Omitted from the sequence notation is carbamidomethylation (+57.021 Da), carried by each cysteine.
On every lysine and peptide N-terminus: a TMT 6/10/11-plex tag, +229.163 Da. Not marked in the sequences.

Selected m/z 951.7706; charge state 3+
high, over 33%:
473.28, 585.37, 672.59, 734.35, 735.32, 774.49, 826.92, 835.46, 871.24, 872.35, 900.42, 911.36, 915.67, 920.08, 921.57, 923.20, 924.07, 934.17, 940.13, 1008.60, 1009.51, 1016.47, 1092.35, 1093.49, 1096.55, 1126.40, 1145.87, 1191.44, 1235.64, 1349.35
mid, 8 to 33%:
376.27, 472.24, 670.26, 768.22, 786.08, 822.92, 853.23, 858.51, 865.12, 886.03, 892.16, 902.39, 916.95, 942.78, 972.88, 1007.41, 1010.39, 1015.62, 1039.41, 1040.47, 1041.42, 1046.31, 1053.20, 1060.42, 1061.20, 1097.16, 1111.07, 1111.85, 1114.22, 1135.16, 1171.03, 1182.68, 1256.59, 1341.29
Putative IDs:
- IQ[+0.9840]ISPMDCMGCEACVHTCPK	highly likely
Chemical formula: C111[13C]8H195N29[15N]2O37S6 | Precursor error: +1.3 ppm | Matched intensity: 27% | Backbone bonds with an ion: 11 of 19 | Observed mass: 2852.290 Da | Order not fixed by the main ion series: I1-Q2, S4-M6, C8-M9, G10-E12, A13-C14, V15-H16
Peak labels: 376.27 y1 | 472.24 b2 | 473.28 y2 | 585.37 b3 | 734.35 y4 | 774.49 y11^2 | 826.92 b12^2 | 900.42 b6 | 920.08 y13^2 | 942.78 b14^2 | 1015.62 b7 | 1060.42 b16^2 | 1111.07 b17^2 | 1135.16 y17^2 | 1182.68 y18-H2O^2 or b18-NH3^2 | 1191.44 y18^2 or b18^2

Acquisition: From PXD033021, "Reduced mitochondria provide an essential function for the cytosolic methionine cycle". Source organism: Paratrimastix pyriformis. Protease used: trypsin. Precursors were fragmented using CID; instrument: Orbitrap Fusion. Expect fragment mass errors of up to 0.5 m/z.